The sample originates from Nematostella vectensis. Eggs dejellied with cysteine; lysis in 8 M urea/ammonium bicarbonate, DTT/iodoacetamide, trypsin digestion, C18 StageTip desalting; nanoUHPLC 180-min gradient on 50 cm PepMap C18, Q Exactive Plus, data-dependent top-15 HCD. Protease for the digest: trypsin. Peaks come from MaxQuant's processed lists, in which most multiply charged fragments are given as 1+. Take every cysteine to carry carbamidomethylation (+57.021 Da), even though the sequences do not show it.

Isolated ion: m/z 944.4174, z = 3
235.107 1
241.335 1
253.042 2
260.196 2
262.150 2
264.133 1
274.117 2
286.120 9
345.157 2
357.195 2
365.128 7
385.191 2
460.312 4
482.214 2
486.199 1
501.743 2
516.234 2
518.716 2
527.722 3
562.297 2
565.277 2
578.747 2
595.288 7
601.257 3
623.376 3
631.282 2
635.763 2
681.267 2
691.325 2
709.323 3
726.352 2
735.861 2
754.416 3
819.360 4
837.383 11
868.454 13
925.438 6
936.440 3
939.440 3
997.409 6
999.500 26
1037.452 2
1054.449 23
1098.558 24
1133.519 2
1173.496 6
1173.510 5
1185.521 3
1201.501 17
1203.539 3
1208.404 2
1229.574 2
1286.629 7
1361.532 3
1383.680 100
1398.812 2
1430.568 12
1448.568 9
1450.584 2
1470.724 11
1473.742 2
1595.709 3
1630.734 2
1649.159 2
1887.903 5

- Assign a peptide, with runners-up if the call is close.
  #1 LAEHNGSQCGFCSPGMVMNMYSLLK	0.99

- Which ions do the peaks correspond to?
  {"y12": 1383.680, "y8": 999.500, "y9": 1098.558, "b10": 1054.449, "b11": 1201.501, "y7": 868.454, "b13-H2O": 1430.568, "b8": 837.383, "y13": 1470.724, "b13": 1448.568, "int PGM": 286.120, "y11": 1286.629, "int CGF": 365.128, "b9": 997.409, "a11": 1173.510, "y4": 460.312, "b11 2+": 601.257, "y6": 754.416, "b12": 1361.532, "y5": 623.376, "b7": 709.323, "b10 2+": 527.722, "b5": 565.277, "y14": 1630.734, "b12 2+": 681.267, "int VMN": 345.157, "b10-H2O 2+": 518.716, "int PGMV": 385.191, "y13 2+": 735.861, "y2": 260.196}

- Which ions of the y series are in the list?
  y2, y4, y5, y6, y7, y8, y9, y11, y12, y13 and y14.

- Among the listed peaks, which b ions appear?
  b5, b7, b8, b9, b10, b11, b12 and b13.

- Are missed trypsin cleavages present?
  Zero missed sites.

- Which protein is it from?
  Aldehyde oxidase/xanthine dehydrogenase a/b hammerhead domain-containing protein (NEMVEDRAFT_v1g198287, A7RK52), residues 132 to 156.